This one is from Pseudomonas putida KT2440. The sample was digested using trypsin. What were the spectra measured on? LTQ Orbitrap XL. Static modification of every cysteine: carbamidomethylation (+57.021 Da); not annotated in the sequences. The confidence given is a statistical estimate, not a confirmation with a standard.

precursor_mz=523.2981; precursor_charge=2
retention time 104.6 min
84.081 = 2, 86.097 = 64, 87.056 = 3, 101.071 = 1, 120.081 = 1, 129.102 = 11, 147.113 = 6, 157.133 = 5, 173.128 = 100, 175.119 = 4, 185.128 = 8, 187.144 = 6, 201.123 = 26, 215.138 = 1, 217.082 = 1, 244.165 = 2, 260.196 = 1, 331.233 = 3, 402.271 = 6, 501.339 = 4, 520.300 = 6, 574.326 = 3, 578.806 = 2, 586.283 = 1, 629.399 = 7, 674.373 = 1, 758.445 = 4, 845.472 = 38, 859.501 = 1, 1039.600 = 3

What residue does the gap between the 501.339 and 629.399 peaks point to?
The peaks are 128.060 apart, matching glutamine (Q) with residue mass 128.059.

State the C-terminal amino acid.
K, lysine.

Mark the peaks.
147.113 y1 +K, 260.196 y2 +L, 331.233 y3 +A, 402.271 y4 +A, 501.339 y5 +V, 629.399 y6 +Q, 758.445 y7 +E, 845.472 y8 +S, 201.123 b2 +SL, 129.102 y1-H2O, 173.128 a2, 157.133 internal AL-CO, 185.128 internal AL, 217.082 internal SE, 84.081 imm(K-NH3), 86.097 imm(L/I), 101.071 imm(Q)

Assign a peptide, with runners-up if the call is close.
#1 SLSEQVAALK (high)

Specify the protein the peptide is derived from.
ATPase (PP_0919, Q88PD1), residues 187 to 196.

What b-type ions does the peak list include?
b2.